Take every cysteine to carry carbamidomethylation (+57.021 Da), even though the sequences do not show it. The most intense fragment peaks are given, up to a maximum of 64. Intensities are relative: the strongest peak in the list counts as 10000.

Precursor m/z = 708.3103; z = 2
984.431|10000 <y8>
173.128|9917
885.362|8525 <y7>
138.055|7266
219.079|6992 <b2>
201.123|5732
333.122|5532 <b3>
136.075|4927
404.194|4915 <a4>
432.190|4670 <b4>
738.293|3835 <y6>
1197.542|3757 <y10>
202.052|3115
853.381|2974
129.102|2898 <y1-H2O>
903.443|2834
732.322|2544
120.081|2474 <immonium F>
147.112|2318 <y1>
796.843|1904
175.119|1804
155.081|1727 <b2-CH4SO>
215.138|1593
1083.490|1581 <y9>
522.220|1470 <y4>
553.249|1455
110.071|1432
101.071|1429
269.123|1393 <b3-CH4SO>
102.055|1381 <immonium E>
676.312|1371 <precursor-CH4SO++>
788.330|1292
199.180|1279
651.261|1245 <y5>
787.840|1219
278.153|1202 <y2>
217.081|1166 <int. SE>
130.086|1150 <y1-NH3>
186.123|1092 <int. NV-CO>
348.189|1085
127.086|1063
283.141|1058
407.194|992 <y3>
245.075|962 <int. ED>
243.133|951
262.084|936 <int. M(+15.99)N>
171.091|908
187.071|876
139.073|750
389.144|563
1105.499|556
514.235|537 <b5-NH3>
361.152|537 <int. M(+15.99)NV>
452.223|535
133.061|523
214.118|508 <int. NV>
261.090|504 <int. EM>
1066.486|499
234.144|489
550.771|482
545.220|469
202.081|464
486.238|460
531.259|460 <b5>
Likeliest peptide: AM(+15.99)NVVFSEDEMK, 99%
Mods: oxidation on M2
Molecular formula: C59H94N14O22S2
Monoisotopic mass: 1414.6109 Da
Precursor error: -3.4 ppm
Intensity explained: 54%
Bonds covered: 10 of 11
Protein: Carbamoyl-phosphate synthase [ammonia], mitochondrial (CPS1, P31327)
Measured neutral mass: 1414.606 Da

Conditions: Organism: Homo sapiens. Sample details: material: colorectal tissue, microdissected cells (FFPE); clinical group: adenoma. MS/MS fragmentation: HCD.